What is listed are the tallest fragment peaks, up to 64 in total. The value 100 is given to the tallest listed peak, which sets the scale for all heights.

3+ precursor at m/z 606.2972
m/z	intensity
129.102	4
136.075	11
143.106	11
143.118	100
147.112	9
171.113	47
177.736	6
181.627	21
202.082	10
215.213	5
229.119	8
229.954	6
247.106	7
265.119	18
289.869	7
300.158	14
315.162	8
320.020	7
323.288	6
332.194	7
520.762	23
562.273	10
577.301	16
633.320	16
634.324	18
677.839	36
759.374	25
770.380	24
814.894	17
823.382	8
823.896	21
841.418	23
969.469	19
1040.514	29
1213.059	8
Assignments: 147.112 (y1 +K), 332.194 (y3 +NA), 633.320 (y6 +ATE), 770.380 (y7 +H), 841.418 (y8 +A), 969.469 (y9 +Q), 1040.514 (y10 +A), 520.762 (y10²⁺), 577.301 (y11²⁺ +L), 634.324 (y12²⁺ +N), 677.839 (y13²⁺ +S), 759.374 (y14²⁺ +Y), 823.896 (y15²⁺ +E), 171.113 (b2 +AV), 300.158 (b3 +E), 129.102 (y1-H2O), 315.162 (y3-NH3), 814.894 (y15-H2O²⁺), 143.118 (a2), 202.082 (internal SN), 229.119 (internal VE), 136.075 (Imm-Y)
First choice: AVEYSNLAQAHATENAK
Est. probability: 99%
Competing matches: none in contention
PTMs: none | Formula: C77H121N23O28 | Calculated mass: 1815.8751 Da | Share of listed intensity explained: 80% | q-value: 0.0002 | Protein: Gamma carbonic anhydrase 3, mitochondrial (GAMMACA3, Q94AU7) | Order not shown by the fragments: A1-V2, A12-E14, N15-A16

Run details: The sample was taken from Arabidopsis thaliana. Proteins were cut into peptides with trypsin. Instrument = Orbitrap Fusion; fragmentation = HCD.